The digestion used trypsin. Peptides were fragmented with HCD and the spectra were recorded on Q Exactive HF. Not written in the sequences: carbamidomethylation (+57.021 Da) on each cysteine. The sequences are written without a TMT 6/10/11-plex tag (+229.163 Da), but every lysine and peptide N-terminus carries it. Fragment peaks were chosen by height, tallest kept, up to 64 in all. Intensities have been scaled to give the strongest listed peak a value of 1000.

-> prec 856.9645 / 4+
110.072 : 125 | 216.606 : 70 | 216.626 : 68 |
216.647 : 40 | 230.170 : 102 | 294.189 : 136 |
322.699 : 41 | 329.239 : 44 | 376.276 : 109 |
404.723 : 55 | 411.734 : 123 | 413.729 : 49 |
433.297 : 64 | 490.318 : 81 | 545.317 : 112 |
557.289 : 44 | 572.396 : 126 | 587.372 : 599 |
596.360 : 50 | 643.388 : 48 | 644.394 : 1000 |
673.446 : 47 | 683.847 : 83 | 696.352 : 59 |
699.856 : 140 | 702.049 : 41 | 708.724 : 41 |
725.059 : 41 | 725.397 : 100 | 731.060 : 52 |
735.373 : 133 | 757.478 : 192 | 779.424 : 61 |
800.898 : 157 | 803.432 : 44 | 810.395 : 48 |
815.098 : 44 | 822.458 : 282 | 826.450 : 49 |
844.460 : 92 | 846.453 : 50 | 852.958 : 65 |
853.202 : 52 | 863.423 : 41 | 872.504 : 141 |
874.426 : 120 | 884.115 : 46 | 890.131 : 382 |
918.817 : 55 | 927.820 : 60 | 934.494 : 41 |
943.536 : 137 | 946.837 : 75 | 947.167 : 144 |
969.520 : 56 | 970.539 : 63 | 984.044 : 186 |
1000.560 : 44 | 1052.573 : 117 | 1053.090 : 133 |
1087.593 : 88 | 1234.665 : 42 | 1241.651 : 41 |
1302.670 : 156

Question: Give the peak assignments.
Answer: y1 at 376.276, y2 at 433.297, y3 at 490.318, y4 at 587.372, y4 2+ at 294.189, y5 at 644.394, y5 2+ at 322.699, y6 at 757.478, y7 at 872.504, y8 at 1000.560, y9 at 1087.593, y10 at 1234.665, y22 2+ at 1241.651, b1 at 329.239, b3 at 545.317, b6 at 844.460, b7 at 943.536, b10 at 1302.670, b12 2+ at 779.424, b17 2+ at 984.044, b18 2+ at 1052.573, b18 3+ at 702.049, b19 3+ at 731.060, b23 3+ at 890.131, b24 3+ at 927.820, b25 3+ at 946.837, b5-H2O at 725.397, b6-H2O at 826.450, imm H at 110.072, tag ion at 230.170, b25 3+ 13C at 947.167

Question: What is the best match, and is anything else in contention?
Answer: VSEPTTVPFDVRPGGVVHSFSQDIGPGGK (99%)

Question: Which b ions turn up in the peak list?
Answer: b1, b3, b6, b7, b10, b12, b17, b18, b19, b23, b24 and b25.

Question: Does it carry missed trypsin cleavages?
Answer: Missed cleavages: none.